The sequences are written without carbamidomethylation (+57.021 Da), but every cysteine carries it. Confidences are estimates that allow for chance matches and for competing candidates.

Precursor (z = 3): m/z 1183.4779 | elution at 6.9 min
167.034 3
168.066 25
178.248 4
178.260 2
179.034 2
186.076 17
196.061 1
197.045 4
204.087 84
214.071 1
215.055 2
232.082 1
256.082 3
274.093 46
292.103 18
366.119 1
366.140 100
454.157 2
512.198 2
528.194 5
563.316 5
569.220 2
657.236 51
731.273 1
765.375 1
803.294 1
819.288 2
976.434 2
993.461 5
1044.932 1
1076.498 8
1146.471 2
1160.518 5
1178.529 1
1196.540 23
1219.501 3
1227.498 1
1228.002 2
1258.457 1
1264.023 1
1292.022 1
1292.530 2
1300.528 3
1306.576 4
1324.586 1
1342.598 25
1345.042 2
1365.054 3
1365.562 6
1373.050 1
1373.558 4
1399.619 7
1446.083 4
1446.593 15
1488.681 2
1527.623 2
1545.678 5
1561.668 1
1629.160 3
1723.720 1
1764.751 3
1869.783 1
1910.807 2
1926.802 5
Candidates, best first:
* NNSDISSTR carrying about 2555 Da of N-glycan of unsettled composition, probability 0.90
Measured neutral mass: 3547.412 Da
Peak annotations: {"y(5)": 563.316, "y(7)": 765.375, "HexNAc-2H2O": 168.066, "HexNAc-H2O": 186.076, "HexNAc": 204.087, "NeuAc-H2O": 274.093, "NeuAc": 292.103, "HexHexNAc": 366.140, "HexHexNAcFuc": 512.198, "Hex2HexNAc": 528.194, "HexHexNAcNeuAc": 657.236, "Y0": 993.461, "Y1": 1196.540, "Y1+Fuc": 1342.598, "Y2": 1399.619, "Y2+Fuc": 1545.678, "Y3": 1561.668, "Y4": 1723.720}

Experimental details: The sample analysed here came from Homo sapiens. The enzyme used for digestion was trypsin. Instrument used: Orbitrap Fusion Lumos. Fragmentation used: HCD.